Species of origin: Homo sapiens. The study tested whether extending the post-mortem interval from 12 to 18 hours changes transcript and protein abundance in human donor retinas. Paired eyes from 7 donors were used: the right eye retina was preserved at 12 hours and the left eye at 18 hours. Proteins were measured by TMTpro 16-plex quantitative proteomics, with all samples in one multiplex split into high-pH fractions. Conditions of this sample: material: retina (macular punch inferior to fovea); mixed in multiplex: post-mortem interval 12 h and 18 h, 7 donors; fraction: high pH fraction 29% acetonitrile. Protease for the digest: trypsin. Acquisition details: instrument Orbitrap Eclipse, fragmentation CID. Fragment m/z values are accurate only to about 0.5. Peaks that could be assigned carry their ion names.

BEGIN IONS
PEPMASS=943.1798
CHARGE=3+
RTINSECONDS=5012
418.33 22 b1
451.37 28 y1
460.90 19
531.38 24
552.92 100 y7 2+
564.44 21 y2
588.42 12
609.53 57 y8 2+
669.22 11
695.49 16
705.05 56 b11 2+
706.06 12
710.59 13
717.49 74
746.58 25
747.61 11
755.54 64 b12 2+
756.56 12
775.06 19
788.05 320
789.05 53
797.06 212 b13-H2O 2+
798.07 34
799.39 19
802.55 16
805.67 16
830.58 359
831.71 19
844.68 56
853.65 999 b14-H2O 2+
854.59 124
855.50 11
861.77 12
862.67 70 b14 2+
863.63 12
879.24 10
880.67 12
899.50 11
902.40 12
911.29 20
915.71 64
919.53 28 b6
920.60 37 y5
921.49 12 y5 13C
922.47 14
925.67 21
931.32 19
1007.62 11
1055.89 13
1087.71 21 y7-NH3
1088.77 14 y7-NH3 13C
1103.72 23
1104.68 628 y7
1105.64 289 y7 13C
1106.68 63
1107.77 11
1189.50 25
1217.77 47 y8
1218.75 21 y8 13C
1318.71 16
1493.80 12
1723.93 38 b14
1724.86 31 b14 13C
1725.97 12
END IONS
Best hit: [TMTpro]-LDLSSVSSEDATTLPSPQMLK[TMTpro]
How sure: high
Calculated monoisotopic mass: 2826.5182 Da
Bonds covered: 9 of 20
Protein match: 1-phosphatidylinositol 4,5-bisphosphate phosphodiesterase eta-2 (PLCH2, O75038)
Taxon: Homo sapiens
Order not shown by the fragments: D2-V6, S7-A11, P15-S16, P17-M19